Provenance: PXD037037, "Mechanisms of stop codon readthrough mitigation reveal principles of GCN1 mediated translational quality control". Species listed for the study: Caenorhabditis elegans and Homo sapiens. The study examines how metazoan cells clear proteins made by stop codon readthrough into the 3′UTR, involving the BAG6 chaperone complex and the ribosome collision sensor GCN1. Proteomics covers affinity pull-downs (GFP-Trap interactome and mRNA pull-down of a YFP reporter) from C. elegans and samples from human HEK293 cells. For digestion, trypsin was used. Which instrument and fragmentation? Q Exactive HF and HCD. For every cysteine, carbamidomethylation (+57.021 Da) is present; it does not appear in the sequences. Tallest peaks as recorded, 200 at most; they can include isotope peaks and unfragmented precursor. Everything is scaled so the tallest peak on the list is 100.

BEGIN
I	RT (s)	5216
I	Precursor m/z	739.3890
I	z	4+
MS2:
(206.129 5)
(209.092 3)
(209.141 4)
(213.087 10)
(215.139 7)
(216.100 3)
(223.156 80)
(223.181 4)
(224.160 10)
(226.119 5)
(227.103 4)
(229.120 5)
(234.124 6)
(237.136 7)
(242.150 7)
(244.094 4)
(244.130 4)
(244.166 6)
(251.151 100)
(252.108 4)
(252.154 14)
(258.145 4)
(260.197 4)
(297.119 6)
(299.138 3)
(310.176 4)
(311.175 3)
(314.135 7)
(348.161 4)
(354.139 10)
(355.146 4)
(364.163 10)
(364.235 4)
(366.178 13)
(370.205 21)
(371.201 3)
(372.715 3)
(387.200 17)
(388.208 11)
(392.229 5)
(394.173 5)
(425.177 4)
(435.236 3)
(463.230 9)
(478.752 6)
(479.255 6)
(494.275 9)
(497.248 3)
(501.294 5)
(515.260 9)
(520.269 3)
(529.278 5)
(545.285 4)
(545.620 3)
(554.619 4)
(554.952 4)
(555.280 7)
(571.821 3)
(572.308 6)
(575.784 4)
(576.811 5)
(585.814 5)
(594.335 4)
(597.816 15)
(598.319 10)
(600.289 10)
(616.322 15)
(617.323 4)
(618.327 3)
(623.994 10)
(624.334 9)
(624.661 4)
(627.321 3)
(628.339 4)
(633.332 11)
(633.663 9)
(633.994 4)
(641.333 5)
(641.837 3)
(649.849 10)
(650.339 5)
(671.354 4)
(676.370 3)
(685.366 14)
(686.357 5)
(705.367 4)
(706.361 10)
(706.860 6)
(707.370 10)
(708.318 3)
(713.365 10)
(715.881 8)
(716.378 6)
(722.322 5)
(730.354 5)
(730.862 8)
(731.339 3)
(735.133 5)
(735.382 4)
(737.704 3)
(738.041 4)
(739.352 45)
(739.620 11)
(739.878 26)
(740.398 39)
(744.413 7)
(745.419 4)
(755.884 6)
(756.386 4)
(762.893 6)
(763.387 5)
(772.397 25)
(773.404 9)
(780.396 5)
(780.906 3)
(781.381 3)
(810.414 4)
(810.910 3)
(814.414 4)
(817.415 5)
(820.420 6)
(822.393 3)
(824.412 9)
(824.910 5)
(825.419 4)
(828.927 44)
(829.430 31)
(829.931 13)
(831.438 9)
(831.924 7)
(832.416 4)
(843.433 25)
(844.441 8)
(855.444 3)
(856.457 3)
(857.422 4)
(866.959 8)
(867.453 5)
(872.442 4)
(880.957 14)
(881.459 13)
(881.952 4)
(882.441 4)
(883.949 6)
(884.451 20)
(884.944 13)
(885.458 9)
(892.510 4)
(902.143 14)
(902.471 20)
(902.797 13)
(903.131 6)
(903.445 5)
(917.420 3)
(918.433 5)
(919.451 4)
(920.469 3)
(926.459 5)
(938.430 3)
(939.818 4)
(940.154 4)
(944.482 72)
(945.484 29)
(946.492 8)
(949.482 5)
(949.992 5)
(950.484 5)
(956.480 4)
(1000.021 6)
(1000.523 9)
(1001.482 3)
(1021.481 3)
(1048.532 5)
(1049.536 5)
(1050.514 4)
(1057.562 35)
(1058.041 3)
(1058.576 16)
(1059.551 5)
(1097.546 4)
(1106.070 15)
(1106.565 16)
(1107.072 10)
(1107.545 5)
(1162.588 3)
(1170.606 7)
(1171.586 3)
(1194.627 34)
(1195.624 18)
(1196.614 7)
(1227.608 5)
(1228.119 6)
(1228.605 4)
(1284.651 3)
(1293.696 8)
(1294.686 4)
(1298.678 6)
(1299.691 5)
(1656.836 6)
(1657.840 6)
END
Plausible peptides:
- HLHIDKPDTLQPEHVHITASGLQPDR (99%)
Modifications: none; Calculated mass: 2953.5159 Da; Intensity explained: 70%; From protein: BAAT/acyl-CoA thioester hydrolase protein (C31H5.6, B3WFZ3); Protein positions: 3-28; Protein's organism: Caenorhabditis elegans; Residues the ladder does not order: P24-R26
Fragment ions:
- 251.151: b2
- 223.156: a2
- 944.482: y9
- 828.927: y15^2+
- 1057.562: b9
- 1194.627: y11
- 829.430: y15^2+ 13C
- 945.484: y9 13C
- 843.433: y8
- 772.397: y7
- 370.205: b3-H2O
- 884.451: y16-NH3^2+
- 902.471: y24^3+ 13C
- 1195.624: y11 13C
- 387.200: y3
- 1106.565: y20^2+ 13C
- 1106.070: y20^2+
- 616.322: b5
- 597.816: y11^2+
- 685.366: y6
- 880.957: b15^2+
- 252.154: b2 13C
- 902.143: y24^3+
- 829.931: y15^2+ 13C2
- 881.459: b15^2+ 13C
- 902.797: y24^3+ 13C2
- 366.178: int. HID
- 884.944: y16-NH3^2+ 13C
- 388.208: b3
- 633.332: b16^3+
- 649.849: b11^2+
- 364.163: int. PEH
- 600.289: int. PEHVH
- 707.370: y13-NH3^2+
- 598.319: y11^2+ 13C
- 213.087: int. PD
- 224.160: a2 13C
- 1107.072: y20^2+ 13C2
- 494.275: int. HIDK
- 773.404: y7 13C
- 463.230: int. PEHV
- 1000.523: y18^2+ 13C
- 831.438: b14^2+
- 633.663: b16^3+ 13C
- 515.260: y4
- 1293.696: y12
- 844.441: y8 13C
- 946.492: y9 13C2
- 715.881: y13^2+
- 314.135: int. PDT
- 237.136: int. HV
- 242.150: b4-H2O^2+
- 555.280: int. PDTLQ
- 744.413: b6
- 215.139: int. TL
- 762.893: b13^2+
- 716.378: y13^2+ 13C
- 883.949: y16-H2O^2+
- 1000.021: y18^2+
- 479.255: b8^2+ 13C
- 903.131: y24^3+ 13C3
- 1228.119: y22^2+ 13C
- 478.752: b8^2+
- 1656.836: y15
- 1657.840: y15 13C
- 820.420: y15-NH3^2+
- 1298.678: b11
- 226.119: int. QP
- 1048.532: y19-H2O^2+
- 501.294: b4
- 780.396: y14^2+
- 585.814: b10^2+
- 949.992: b16^2+ 13C
- 529.278: b9^2+
- 1227.608: y22^2+
- 576.811: b10-H2O^2+
- 1299.691: b11 13C
- 735.133: precursor-NH3^4+
- 926.459: y9-H2O
- 949.482: b16^2+
- 229.120: int. ID
- 641.333: b11-NH3^2+
- 872.442: b15-NH3^2+
- 735.382: precursor-NH3^4+ 13C
- 617.323: b5 13C
- 227.103: int. PE
- 956.480: b8
- 705.367: y19^3+
- 633.994: b16^3+ 13C2
- 554.952: b14^3+ 13C
- 554.619: b14^3+
- 258.145: int. SGL
- 244.130: int. DK
- 364.235: int. LHI
- 738.041: y20^3+ 13C
- 939.818: y25^3+
- 1097.546: y20-NH3^2+
- 745.419: b6 13C
- 940.154: y25^3+ 13C
- 209.141: int. HV-CO
- 628.339: y5
- 209.092: int. PE-H2O
- 737.704: y20^3+
- 372.715: b6^2+
- 856.457: y23^3+
- 520.269: b9-H2O^2+
- 497.248: y4-H2O
- 618.327: b5 13C2
- 216.100: int. ASG
- 641.837: b11-NH3^2+ 13C
- 1284.651: b23^2+